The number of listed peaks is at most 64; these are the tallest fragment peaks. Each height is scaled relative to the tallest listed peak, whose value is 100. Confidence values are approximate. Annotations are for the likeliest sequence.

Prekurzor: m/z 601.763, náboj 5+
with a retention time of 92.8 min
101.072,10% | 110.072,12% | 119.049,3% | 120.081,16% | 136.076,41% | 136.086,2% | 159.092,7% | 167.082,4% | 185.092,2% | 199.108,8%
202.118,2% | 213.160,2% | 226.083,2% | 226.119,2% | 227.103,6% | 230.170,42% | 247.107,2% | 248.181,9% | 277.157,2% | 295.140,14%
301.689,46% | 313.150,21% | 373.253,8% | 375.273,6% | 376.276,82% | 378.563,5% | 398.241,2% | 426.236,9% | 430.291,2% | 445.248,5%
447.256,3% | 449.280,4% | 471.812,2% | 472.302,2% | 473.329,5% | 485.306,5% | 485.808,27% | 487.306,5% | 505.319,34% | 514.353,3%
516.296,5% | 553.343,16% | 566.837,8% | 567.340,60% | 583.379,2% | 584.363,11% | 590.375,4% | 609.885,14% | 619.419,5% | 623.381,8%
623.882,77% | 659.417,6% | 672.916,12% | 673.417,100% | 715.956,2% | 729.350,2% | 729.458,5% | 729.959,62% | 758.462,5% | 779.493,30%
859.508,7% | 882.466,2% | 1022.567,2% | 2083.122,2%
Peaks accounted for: 376.276 -> y1; 505.319 -> y2; 301.689 -> y3 2+; 758.462 -> y5; 859.508 -> y6; 1022.567 -> y7; 373.253 -> b3 2+; 485.808 -> b5 2+; 567.340 -> b6 2+; 623.882 -> b7 2+; 673.417 -> b8 2+; 729.959 -> b9 2+; 779.493 -> b10 2+; 487.306 -> y2-H2O; 584.363 -> y3-H2O; 167.082 -> PS-H2O internal; 185.092 -> PS internal; 199.108 -> PE-CO internal; 213.160 -> LV internal; 226.119 -> PQ internal; 227.103 -> PE internal; 277.157 -> YL internal; 295.140 -> PSQ-H2O internal; 313.150 -> PSQ internal; 426.236 -> PSQL internal; 583.379 -> K[+229.1629]PQ internal; 101.072 -> immonium Q; 136.076 -> immonium Y; 230.170 -> intact tag
Assignment: [+229.1629]-ASK[+229.1629]PQYLVLVPSQLYTGVPEK[+229.1629]
Probability correct: 0.99
Runners-up: -
Mods: a TMT 6/10/11-plex tag on the N-terminus, a TMT 6/10/11-plex tag on K3 and a TMT 6/10/11-plex tag on K21; Calculated mass: 3003.7617 Da; Intensity explained: 79%; Cleavages seen: 13 of 20; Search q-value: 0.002; Organism: Felis catus; Peptide ends: one end was not made by the enzyme; Order not shown by the fragments: A1-K3, P4-Q5, P11-L14, G17-V18

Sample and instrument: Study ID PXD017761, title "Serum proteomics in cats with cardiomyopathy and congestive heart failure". Sample: Felis catus. The sample: material: serum. Digestion protease: trypsin. Tandem mass spectra were obtained on Q Exactive.